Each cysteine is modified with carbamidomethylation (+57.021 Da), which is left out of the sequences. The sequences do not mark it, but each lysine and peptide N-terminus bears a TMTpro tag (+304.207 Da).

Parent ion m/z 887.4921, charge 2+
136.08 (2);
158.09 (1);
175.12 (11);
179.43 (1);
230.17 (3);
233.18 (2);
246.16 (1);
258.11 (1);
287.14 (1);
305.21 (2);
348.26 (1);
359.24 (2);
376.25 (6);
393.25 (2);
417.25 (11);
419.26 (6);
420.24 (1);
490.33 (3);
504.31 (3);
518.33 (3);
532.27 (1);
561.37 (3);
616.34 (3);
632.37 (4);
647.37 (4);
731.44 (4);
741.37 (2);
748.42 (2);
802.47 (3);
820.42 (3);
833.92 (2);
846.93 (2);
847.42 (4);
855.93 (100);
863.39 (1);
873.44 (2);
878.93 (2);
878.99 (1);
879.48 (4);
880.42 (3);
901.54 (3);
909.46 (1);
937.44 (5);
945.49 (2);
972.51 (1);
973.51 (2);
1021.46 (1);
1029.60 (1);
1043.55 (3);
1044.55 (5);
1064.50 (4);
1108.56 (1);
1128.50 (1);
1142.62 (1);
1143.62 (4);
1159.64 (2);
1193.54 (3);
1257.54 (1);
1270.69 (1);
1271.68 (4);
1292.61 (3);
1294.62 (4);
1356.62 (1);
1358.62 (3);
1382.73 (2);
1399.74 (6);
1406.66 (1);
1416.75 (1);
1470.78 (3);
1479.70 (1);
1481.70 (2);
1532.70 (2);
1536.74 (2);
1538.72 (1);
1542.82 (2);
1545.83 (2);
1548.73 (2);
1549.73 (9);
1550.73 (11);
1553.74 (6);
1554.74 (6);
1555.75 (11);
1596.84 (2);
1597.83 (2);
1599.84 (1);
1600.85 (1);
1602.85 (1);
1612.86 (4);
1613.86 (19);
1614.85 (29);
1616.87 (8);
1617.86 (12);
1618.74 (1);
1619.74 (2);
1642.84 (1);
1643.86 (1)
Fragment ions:
* 158.09 = y1-NH3
* 175.12 = y1
* 246.16 = y2
* 305.21 = whole tag
* 348.26 = a1
* 359.24 = y3
* 376.25 = b1
* 504.31 = b2
* 616.34 = y5
* 632.37 = b3
* 731.44 = b4
* 802.47 = b5
* 873.44 = y7
* 901.54 = b6
* 972.51 = y8
* 1029.60 = b7
* 1043.55 = y9
* 1142.62 = y10
Leading candidate: AQQVAVQEQEIAR
Estimated confidence: 90%
Also possible: none found
Modified residues: only the fixed ones
Chemical formula: C69[13C]7H129N21[15N]2O25
Error: -0.5 ppm
Bonds covered: 11 of 12
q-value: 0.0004
Source protein: Flotillin-1 (Flot1, O08917)
Organism: Mus musculus

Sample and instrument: The sample comes from Mus musculus. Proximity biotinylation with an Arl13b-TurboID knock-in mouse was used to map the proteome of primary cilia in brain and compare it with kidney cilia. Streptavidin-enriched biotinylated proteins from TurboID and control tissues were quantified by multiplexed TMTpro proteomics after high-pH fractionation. The proteins were cleaved with trypsin. How were the ions fragmented? By HCD.